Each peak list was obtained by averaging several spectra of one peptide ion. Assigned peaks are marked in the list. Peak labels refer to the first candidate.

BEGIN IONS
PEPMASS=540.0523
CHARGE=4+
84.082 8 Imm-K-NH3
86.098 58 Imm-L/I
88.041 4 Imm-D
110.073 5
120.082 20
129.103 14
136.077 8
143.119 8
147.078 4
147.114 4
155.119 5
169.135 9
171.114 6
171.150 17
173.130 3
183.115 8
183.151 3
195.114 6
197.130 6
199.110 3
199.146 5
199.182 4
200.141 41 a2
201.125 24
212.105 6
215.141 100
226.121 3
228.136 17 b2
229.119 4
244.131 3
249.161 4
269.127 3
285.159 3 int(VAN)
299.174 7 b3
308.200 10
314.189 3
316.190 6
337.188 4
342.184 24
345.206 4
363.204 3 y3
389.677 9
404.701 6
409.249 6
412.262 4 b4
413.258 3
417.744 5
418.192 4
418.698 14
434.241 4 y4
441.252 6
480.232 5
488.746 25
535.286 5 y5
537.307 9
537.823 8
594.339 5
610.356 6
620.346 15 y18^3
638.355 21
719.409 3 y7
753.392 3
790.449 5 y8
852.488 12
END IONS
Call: NLALLLDSVANDKAALTATSR [90%]
Modifications: none
Calculated mass: 2156.1801 Da

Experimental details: Species of origin: Escherichia coli. MS/MS fragmentation: HCD.